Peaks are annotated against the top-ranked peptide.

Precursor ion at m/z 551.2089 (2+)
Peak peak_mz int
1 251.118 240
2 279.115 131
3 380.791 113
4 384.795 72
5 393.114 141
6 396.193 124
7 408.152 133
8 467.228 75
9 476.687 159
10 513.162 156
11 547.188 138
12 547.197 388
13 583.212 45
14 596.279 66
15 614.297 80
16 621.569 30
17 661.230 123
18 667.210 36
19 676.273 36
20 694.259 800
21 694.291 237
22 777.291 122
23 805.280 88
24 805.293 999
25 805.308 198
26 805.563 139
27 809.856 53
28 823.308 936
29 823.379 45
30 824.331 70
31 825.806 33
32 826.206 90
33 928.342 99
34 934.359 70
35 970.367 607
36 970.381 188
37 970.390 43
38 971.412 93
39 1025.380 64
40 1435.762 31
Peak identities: y3 +Y[+79.9663]ER (547.188); y4 +F (694.259); y5 +E (823.308); y6 +F (970.367); b2 +MF (279.115); b3 +E (408.152); y5-H2O (805.293); y6-H2O^2 (476.687); a2 (251.118); FEFY[+79.9663] internal (667.210)
Best hit: MFEFY[+79.9663]ER 99%
Chemical formula: C48H65N10O16PS
Calculated mass: 1100.4038 Da
Cleavages seen: 4 of 6
Protein: NADH dehydrogenase [ubiquinone] iron-sulfur protein 2, mitochondrial (NDUFS2, O75306)
Residues: 210-216
Organism: Homo sapiens
Observed mass: 1100.403 Da
Order taken from the database: Y5-R7

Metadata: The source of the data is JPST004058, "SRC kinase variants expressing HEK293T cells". Sampled organism(s): Homo sapiens. Digestion enzyme: trypsin.